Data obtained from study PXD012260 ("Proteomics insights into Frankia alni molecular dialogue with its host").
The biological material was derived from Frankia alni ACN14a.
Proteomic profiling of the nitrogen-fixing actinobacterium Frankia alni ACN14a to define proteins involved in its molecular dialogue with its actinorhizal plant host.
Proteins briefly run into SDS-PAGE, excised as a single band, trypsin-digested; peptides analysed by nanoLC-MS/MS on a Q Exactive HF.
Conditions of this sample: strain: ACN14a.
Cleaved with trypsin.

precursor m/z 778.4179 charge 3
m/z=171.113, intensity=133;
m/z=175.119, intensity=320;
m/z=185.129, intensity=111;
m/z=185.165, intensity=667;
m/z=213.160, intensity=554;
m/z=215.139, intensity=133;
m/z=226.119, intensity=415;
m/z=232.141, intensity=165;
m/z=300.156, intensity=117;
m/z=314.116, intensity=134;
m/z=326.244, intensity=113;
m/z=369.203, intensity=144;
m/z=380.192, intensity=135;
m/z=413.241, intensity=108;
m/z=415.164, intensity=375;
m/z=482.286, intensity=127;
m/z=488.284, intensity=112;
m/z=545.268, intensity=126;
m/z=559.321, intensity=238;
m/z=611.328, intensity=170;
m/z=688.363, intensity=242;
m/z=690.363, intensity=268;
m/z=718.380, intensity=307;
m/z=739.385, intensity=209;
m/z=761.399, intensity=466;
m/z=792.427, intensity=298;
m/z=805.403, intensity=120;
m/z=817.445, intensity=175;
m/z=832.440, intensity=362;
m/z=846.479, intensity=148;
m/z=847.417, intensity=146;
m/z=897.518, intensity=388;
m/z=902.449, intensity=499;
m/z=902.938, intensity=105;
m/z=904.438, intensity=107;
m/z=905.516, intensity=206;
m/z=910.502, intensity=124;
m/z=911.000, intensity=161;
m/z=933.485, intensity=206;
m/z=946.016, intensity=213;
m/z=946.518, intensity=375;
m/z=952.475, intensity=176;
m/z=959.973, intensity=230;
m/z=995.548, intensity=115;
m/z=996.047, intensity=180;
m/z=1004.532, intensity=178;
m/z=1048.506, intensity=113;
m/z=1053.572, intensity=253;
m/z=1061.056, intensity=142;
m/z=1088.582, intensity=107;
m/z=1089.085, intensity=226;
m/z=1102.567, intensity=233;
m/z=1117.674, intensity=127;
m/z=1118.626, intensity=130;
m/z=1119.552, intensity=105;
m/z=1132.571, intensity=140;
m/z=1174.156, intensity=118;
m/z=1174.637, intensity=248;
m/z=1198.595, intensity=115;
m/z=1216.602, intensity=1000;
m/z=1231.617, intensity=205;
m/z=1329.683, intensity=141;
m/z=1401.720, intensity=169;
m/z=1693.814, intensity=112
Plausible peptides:
- VIIAEVLEHLPADTAAMAEIAR, very likely, 90%
Elemental formula: C103H173N27O32S | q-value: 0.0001 | Stretches of unproven order: V1-I2, A4-H9, E19-A21
Assigned peaks: 175.119 -> y1; 185.165 -> a2; 213.160 -> b2; 300.156 -> internal-AEV; 326.244 -> b3; 380.192 -> internal-LEH; 413.241 -> internal-IAEV; 488.284 -> y4; 559.321 -> y5; 690.363 -> y6; 761.399 -> y7; 832.440 -> y8; 933.485 -> y9; 1048.506 -> y10; 1061.056 -> y20++; 1117.674 -> b10; 1119.552 -> y11; 1198.595 -> y12-H2O; 1216.602 -> y12; 1329.683 -> y13